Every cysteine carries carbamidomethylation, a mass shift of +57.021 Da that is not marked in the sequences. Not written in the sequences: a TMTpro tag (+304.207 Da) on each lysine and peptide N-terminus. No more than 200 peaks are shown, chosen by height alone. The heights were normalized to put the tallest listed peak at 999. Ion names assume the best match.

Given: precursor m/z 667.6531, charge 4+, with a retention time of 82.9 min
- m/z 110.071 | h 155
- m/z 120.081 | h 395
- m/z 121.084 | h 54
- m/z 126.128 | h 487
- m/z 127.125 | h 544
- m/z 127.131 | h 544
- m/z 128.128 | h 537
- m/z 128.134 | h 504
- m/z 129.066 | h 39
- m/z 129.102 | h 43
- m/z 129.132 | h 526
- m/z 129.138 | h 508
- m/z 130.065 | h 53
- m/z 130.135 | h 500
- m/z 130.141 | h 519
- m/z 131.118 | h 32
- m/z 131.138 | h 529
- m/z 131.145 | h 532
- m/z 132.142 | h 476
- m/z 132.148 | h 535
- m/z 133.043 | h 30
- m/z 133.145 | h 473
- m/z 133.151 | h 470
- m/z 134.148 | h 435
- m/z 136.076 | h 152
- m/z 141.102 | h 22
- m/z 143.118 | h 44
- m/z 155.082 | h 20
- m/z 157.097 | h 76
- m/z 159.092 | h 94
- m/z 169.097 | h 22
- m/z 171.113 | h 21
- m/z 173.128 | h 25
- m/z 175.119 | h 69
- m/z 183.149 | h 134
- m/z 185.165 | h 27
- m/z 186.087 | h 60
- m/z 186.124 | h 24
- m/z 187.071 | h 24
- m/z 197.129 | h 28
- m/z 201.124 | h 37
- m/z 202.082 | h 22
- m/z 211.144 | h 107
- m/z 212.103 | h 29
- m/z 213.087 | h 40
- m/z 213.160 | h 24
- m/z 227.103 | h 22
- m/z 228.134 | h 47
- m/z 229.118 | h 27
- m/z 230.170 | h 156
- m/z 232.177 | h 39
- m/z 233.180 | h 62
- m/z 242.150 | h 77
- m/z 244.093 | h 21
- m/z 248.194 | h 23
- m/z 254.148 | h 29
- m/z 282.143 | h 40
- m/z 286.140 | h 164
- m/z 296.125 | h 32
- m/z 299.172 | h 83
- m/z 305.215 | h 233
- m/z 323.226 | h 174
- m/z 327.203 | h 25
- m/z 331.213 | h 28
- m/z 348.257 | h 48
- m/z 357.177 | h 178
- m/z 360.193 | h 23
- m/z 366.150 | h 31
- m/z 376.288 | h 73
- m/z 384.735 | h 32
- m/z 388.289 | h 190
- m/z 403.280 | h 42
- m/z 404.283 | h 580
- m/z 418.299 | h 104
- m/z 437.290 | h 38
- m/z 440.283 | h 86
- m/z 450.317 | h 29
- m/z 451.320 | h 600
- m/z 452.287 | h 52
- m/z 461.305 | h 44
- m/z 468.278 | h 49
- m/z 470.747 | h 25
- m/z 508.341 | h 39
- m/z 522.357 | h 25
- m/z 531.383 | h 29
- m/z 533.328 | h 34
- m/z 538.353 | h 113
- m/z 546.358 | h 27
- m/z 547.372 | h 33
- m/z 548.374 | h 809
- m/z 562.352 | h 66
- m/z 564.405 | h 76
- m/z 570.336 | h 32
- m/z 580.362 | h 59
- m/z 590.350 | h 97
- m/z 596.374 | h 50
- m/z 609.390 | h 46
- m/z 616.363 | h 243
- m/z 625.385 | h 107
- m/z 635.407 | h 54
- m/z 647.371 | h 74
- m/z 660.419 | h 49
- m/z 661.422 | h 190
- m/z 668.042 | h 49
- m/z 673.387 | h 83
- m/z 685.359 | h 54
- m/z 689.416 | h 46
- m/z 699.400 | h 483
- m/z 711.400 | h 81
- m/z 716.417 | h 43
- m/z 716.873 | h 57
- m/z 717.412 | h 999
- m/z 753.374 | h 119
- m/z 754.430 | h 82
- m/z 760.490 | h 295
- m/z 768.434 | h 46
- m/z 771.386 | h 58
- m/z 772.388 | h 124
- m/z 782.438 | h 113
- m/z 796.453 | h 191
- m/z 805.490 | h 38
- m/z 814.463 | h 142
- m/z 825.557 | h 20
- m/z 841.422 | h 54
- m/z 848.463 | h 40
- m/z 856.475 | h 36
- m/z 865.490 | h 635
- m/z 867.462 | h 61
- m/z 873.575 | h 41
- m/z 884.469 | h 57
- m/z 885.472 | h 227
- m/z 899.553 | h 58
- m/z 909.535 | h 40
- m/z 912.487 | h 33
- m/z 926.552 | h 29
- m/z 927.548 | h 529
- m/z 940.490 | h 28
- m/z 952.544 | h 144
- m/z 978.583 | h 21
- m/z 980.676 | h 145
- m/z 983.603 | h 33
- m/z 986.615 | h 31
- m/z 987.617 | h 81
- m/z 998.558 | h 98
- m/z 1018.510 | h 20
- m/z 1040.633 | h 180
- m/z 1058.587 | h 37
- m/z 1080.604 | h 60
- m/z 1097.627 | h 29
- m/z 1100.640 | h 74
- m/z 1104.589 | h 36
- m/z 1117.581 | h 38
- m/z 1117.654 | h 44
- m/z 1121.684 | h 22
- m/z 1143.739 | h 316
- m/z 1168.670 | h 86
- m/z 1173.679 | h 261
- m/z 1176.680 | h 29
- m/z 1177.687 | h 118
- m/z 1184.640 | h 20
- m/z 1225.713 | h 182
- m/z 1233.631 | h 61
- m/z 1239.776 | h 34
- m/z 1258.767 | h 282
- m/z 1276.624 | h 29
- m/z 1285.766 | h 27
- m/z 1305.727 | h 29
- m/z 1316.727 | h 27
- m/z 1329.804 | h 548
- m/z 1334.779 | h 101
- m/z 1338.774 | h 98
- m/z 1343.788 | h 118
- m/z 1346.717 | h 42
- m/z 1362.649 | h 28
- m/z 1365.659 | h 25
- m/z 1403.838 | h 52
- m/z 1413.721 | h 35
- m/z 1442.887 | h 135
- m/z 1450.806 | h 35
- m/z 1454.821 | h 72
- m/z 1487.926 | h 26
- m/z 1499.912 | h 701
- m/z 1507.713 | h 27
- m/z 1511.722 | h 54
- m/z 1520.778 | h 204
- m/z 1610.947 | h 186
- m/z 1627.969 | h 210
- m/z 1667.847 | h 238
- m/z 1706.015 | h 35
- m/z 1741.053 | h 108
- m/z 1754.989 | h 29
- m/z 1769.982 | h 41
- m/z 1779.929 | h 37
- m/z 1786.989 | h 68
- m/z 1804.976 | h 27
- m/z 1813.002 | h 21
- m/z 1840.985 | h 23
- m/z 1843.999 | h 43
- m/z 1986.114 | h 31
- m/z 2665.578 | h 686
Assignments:
451.320,y1 +K
548.374,y2 +P
980.676,y3 +K
1143.739,y4 +Y
1258.767,y5 +D
1329.804,y6 +A
1442.887,y7 +I
1499.912,y8 +G
1627.969,y9 +Q
1741.053,y10 +L
404.283,b1 +V
616.363,b3 +PD
717.412,b4 +T
814.463,b5 +P
927.548,b6 +L
1040.633,b7 +L
1225.713,b9 +QG
1610.947,y9-17
805.490,y9-18^2
699.400,b4-18
796.453,b5-18
909.535,b6-18
1100.640,b15-17^2
376.288,a1
689.416,a4
899.553,a6
143.118,int. GI-28
171.113,int. GI
183.149,int. PL-28
186.087,int. QG
187.071,int. AD
211.144,int. PL
213.087,int. PD
242.150,int. LQ
299.172,int. LQG
357.177,int. GIAD
452.287,int. PLLQ
596.374,int. YK
711.400,int. DYK
782.438,int. ADYK
136.076,imm Y
305.215,tag ion
126.128,tag reporter
127.125,tag reporter
127.131,tag reporter
128.128,tag reporter
128.134,tag reporter
129.132,tag reporter
129.138,tag reporter
130.135,tag reporter
130.141,tag reporter
131.138,tag reporter
131.145,tag reporter
132.142,tag reporter
132.148,tag reporter
133.145,tag reporter
133.151,tag reporter
134.148,tag reporter
Leading candidate: VPDTPLLQGIADYKPK
Probability: 0.99
Mods: only the fixed ones
Intensity explained: 64%
Cleavages seen: 14 of 15
Protein match: Transcobalamin-2 (Tcn2, Q9R0D6)
Species: Rattus norvegicus
Order not fixed by the main ion series: P2-D3
Likely interfering peptide: GTVVVLNMMESSK, 3+, precursor 668.38. Ions: y2 538.353, b3 562.352, y3 625.385, b4 661.422, y4 754.430, b5 760.490, b6 873.575, y5 885.472, b7 987.617

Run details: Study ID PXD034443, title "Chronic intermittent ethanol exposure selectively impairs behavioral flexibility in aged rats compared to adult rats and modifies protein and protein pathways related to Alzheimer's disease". The sample was prepared from Rattus norvegicus. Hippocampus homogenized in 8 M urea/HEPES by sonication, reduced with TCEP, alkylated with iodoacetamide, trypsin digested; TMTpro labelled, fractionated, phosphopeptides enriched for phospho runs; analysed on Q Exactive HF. Recorded for this sample: material: hippocampus; time: young adult (8 weeks old at start); tmt mix: ethanol gavage and water gavage rats; fraction: 13. Peptides were produced with trypsin as the protease. Mass spectrometer: Q Exactive HF.